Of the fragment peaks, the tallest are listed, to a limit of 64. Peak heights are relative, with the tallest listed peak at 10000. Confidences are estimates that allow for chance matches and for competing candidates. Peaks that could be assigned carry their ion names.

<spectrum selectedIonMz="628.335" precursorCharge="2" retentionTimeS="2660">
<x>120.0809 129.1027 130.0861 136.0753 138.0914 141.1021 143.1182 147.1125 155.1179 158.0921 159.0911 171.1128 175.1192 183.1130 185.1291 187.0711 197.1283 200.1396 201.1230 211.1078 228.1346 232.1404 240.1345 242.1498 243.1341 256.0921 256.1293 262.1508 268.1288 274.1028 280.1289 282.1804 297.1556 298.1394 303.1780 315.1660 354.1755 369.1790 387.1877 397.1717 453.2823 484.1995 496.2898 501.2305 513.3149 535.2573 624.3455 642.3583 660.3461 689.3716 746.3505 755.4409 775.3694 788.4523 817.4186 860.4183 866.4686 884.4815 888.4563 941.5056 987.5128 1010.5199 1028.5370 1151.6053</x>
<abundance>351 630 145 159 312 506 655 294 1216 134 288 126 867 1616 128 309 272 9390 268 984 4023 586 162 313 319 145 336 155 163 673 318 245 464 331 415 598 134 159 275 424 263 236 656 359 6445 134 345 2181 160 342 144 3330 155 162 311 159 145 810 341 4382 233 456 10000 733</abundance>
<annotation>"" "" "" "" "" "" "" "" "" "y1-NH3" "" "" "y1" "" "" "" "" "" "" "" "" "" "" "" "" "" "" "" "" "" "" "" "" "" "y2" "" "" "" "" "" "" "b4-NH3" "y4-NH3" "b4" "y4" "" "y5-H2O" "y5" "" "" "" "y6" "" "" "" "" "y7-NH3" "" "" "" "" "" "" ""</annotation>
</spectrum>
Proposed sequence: KDEQIEPLQR [95%]
Calculated mass: 1254.6568 Da; Observed mass: 1254.655 Da; Specificity: one end was not made by the enzyme

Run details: The protease here was trypsin. These are HCD spectra acquired on Q Exactive Plus.